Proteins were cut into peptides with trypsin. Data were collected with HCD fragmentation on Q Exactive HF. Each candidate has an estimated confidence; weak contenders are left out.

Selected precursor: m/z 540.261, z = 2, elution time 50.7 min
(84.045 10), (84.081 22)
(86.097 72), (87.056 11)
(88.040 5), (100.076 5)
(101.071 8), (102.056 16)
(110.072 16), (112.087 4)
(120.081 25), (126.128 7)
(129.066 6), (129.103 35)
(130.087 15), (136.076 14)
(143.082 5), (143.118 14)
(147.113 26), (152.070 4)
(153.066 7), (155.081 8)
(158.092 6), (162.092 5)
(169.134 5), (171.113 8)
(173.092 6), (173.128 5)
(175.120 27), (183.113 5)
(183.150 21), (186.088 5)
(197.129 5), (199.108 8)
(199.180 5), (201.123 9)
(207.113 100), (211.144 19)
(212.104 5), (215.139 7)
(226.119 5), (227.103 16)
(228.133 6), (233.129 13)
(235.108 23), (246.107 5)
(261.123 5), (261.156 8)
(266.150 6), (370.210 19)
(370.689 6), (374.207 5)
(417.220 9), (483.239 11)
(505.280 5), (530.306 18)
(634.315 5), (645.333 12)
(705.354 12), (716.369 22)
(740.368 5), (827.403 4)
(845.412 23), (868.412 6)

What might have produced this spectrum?
SFEADINQR
Probability correct: 99%

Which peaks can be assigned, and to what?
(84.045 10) imm(E-18), (84.081 22) ?
(86.097 72) imm(L/I), (87.056 11) imm(N)
(88.040 5) imm(D), (100.076 5) ?
(101.071 8) imm(Q), (102.056 16) imm(E)
(110.072 16) ?, (112.087 4) imm(R-17)
(120.081 25) imm(F), (126.128 7) ?
(129.066 6) ?, (129.103 35) ?
(130.087 15) ?, (136.076 14) ?
(143.082 5) ?, (143.118 14) ?
(147.113 26) ?, (152.070 4) ?
(153.066 7) ?, (155.081 8) ?
(158.092 6) y1-17, (162.092 5) ?
(169.134 5) ?, (171.113 8) ?
(173.092 6) ?, (173.128 5) ?
(175.120 27) y1, (183.113 5) ?
(183.150 21) ?, (186.088 5) ?
(197.129 5) ?, (199.108 8) ?
(199.180 5) ?, (201.123 9) ?
(207.113 100) a2, (211.144 19) ?
(212.104 5) ?, (215.139 7) ?
(226.119 5) ?, (227.103 16) ?
(228.133 6) int. IN, (233.129 13) ?
(235.108 23) b2, (246.107 5) ?
(261.123 5) ?, (261.156 8) ?
(266.150 6) ?, (370.210 19) ?
(370.689 6) ?, (374.207 5) ?
(417.220 9) y3, (483.239 11) ?
(505.280 5) ?, (530.306 18) y4
(634.315 5) ?, (645.333 12) y5
(705.354 12) ?, (716.369 22) y6
(740.368 5) ?, (827.403 4) y7-18
(845.412 23) y7, (868.412 6) ?

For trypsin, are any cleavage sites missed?
There are none.